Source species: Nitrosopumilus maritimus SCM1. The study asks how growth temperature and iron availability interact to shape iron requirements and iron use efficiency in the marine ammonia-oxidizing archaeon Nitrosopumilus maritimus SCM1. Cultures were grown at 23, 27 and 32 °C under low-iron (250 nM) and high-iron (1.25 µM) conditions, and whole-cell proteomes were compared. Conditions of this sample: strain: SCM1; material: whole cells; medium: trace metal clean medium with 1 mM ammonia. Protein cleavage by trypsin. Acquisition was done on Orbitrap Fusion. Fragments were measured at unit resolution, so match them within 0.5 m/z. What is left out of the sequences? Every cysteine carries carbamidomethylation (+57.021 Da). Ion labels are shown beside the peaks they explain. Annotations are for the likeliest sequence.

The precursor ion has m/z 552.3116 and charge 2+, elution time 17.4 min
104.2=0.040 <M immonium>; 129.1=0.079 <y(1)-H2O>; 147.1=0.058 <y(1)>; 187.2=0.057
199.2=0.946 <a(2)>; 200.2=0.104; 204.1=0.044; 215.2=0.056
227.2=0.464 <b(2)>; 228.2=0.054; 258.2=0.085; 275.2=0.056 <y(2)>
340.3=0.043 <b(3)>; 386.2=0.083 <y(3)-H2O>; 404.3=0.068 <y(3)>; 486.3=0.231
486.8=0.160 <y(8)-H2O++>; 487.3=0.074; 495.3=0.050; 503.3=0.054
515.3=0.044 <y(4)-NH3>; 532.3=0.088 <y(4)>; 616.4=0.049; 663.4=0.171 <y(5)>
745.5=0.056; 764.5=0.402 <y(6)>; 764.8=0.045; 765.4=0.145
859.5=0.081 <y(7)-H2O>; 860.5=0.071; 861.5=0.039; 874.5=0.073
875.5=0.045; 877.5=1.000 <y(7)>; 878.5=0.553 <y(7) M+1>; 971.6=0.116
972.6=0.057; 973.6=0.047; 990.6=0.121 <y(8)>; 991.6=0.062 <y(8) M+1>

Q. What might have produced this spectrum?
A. IILTMQEQK
Match confidence: 99%
Competing matches: -

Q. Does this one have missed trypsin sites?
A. It has none.

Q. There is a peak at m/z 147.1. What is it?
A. m/z: 147.1 | Ion: y(1) | Description: the last residue (K), charge 1+